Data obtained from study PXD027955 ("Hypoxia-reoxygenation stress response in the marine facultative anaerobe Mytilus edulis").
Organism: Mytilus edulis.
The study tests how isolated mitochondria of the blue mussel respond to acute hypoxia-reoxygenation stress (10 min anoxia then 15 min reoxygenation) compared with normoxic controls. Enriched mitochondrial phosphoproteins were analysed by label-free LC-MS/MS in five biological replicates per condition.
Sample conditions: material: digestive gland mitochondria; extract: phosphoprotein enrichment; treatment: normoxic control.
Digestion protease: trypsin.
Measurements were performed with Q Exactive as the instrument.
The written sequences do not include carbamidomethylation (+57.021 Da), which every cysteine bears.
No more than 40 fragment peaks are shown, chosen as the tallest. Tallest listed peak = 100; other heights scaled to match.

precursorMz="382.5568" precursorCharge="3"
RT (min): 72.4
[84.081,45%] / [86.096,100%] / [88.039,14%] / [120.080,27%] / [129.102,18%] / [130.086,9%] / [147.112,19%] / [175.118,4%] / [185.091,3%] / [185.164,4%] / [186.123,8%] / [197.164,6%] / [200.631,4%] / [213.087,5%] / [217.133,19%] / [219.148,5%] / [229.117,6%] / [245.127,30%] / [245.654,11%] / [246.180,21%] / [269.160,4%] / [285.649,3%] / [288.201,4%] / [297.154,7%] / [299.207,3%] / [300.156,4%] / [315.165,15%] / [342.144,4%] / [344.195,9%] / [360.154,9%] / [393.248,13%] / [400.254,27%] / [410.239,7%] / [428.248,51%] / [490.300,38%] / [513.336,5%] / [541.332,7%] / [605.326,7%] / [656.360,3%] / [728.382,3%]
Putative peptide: KGEIIDPFVK
Posterior probability: 99%
PTMs: none
Calculated mass: 1144.6492 Da
Explained intensity: 92%
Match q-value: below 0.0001
Neutral mass: 1144.649 Da
Order taken from the database: K1-G2
Assignments: immonium K-NH3 (84.081); immonium L/I (86.096); immonium D (88.039); immonium F (120.080); y1-H2O (129.102); y1-NH3 (130.086); y1 (147.112); int DP-CO (185.091); b2 (186.123); int DP (213.087); int PF-CO (217.133); int ID (229.117); int PF (245.127); y4^2 (245.654); y2 (246.180); b3-H2O (297.154); int GEI (300.156); b3 (315.165); int PFV (344.195); int DPF (360.154); y3 (393.248); a4 (400.254); b4-H2O (410.239); b4 (428.248); y4 (490.300); a5 (513.336); b5 (541.332); y5 (605.326); b6 (656.360)